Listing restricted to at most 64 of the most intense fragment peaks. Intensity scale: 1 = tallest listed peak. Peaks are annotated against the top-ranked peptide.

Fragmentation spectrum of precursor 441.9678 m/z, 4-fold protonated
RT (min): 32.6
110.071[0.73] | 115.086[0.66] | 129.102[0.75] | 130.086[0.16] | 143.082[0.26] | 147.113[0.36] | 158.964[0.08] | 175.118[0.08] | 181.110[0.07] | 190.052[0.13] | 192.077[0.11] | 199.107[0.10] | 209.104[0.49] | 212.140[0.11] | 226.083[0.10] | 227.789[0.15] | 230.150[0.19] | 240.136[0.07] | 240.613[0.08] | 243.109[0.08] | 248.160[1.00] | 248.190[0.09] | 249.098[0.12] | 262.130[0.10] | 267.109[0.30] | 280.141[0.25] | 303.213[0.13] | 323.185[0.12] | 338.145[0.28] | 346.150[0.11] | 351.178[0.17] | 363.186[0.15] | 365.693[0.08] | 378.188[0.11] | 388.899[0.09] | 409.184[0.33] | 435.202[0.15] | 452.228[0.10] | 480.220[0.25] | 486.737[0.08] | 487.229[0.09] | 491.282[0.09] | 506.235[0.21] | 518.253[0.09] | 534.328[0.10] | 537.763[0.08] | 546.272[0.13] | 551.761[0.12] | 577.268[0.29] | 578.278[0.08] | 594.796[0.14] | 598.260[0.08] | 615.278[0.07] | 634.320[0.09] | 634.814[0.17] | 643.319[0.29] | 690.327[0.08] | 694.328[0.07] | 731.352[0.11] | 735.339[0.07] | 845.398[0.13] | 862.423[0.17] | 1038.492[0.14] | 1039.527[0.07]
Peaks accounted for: 147.113 y1; 248.160 y2; 363.186 y3; 491.282 y4; 862.423 y7; 546.272 y9²⁺; 594.796 y10²⁺; 643.319 y11²⁺; 143.082 b2; 351.178 b4; 480.220 b5; 240.613 b5²⁺; 577.268 b6; 129.102 y1-H2O; 130.086 y1-NH3; 230.150 y2-H2O; 731.352 y6-NH3; 365.693 y6-H2O²⁺; 845.398 y7-NH3; 486.737 y8-H2O²⁺; 487.229 y8-NH3²⁺; 537.763 y9-NH3²⁺; 634.320 y11-H2O²⁺; 634.814 y11-NH3²⁺; 115.086 a2; 323.185 a4; 452.228 a5; 181.110 AH-CO internal; 199.107 PT internal; 209.104 AH internal; 243.109 QN internal; 249.098 HE-H2O internal; 267.109 HE internal; 280.141 AAH internal; 338.145 AHE internal; 409.184 AAHE internal; 435.202 AHEP internal; 110.071 immonium H
Plausible peptides:
1. AAAHEPPTQNQEKDTK | firm, 99%
PTMs: none | Chemical formula: C73H117N23O28 | Cleavages seen: 10 of 15 | Observed mass: 1763.842 Da

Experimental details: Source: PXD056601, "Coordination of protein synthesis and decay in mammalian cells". Sample origin: Mus musculus. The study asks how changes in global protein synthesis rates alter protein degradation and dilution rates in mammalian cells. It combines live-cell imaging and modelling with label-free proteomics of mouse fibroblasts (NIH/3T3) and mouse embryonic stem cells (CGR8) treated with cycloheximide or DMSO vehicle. Proteins were subjected to digestion with trypsin. Acquired on Orbitrap Exploris 480 with HCD.